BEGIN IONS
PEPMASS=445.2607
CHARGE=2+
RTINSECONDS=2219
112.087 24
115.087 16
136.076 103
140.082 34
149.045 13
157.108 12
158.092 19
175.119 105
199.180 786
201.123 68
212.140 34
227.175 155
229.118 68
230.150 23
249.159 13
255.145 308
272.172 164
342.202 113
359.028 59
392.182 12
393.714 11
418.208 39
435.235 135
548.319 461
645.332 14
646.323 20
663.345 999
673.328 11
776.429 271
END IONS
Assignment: LLDLYPR (confident)
Precursor error: -0.1 ppm | Measured neutral mass: 888.507 Da | Order not shown by the fragments: none
Annotated peaks:
  112.087 immonium R-NH3
  136.076 immonium Y
  157.108 y1-H2O
  158.092 y1-NH3
  175.119 y1
  199.180 a2
  201.123 internal LD-CO
  227.175 b2
  229.118 internal LD
  255.145 y2-NH3
  272.172 y2
  342.202 b3
  392.182 internal DLY
  418.208 y3-NH3
  435.235 y3
  548.319 y4
  645.332 y5-H2O
  646.323 y5-NH3
  663.345 y5
  776.429 y6

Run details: Digested with trypsin. Precursors were fragmented using HCD; instrument: Q Exactive HF.